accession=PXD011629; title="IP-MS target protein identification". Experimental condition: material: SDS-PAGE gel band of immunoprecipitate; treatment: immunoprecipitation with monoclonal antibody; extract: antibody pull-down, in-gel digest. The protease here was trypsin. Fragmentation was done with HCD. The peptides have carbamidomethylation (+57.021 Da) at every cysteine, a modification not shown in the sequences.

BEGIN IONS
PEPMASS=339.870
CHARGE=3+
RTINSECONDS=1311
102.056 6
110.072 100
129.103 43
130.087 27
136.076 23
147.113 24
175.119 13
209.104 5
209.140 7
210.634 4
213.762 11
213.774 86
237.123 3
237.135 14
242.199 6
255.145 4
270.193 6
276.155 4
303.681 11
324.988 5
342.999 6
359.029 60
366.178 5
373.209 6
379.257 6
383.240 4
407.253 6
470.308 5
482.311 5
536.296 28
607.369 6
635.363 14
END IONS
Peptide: RIHEVHVK
P(correct): 98%
Modified residues: none; Chemical formula: C45H76N16O11; Matched intensity: 56%; Bonds covered: 5 of 7; Source protein: FAD-dependent oxidoreductase domain-containing protein 1 (FOXRED1, Q96CU9); Taxon: Homo sapiens; Stretches of unproven order: R1-I2, H6-V7
Fragment assignments:
147.113 → y1
383.240 → y3
482.311 → y4
270.193 → b2
407.253 → b3
536.296 → b4
635.363 → b5
129.103 → y1-H2O
130.087 → y1-NH3
242.199 → a2
379.257 → a3
607.369 → a5
209.140 → int(VH-CO)
237.135 → int(VH)
366.178 → int(HEV)
102.056 → imm. E
110.072 → imm. H